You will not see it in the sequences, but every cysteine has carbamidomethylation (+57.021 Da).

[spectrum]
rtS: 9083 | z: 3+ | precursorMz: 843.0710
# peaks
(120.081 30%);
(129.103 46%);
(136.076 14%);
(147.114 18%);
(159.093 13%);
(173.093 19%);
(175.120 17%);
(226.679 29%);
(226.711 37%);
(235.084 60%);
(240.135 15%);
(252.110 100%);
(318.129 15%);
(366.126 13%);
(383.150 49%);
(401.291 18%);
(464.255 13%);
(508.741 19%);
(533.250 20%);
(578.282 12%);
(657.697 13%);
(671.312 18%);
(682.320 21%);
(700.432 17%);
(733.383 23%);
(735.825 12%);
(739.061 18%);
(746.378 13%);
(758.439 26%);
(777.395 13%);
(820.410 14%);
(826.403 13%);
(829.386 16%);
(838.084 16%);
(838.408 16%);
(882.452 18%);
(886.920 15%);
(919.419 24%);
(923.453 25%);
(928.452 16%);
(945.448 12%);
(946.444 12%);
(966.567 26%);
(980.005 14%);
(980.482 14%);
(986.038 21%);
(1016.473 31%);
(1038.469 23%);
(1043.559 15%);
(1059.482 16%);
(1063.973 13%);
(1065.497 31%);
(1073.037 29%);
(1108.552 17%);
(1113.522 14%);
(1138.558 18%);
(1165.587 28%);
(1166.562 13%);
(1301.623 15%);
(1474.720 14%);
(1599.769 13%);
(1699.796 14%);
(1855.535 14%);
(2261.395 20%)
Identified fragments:
m/z 147.114: y1
m/z 578.282: y5
m/z 826.403: y7
m/z 923.453: y8
m/z 1301.623: y11
m/z 1599.769: y14
m/z 980.005: y17++
m/z 1073.037: y18++
m/z 1138.558: y19++
m/z 252.110: b2
m/z 383.150: b3
m/z 682.320: b5
m/z 829.386: b6
m/z 928.452: b7
m/z 1113.522: b9
m/z 129.103: y1-H2O
m/z 235.084: b2-NH3
m/z 366.126: b3-NH3
m/z 120.081: immonium F
m/z 159.093: immonium W
Candidates:
1) NHMWIFVNALIENPTFDSQTK with a sodium ion in place of a proton (+21.982 Da) (unlocalised) (90%)
Protein's organism: Homo sapiens | Measured neutral mass: 2526.191 Da

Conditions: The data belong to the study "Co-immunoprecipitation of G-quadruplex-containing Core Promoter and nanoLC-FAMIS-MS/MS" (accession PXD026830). This sample is of Homo sapiens origin. Sample details: strain: HEK293T; material: nuclear extract; extract: pull-down with biotinylated G4-containing core promoter DNA; treatment: vehicle (DMSO). Cleavage enzyme: trypsin. Instrument used: Orbitrap Exploris 480. Fragmentation used: HCD.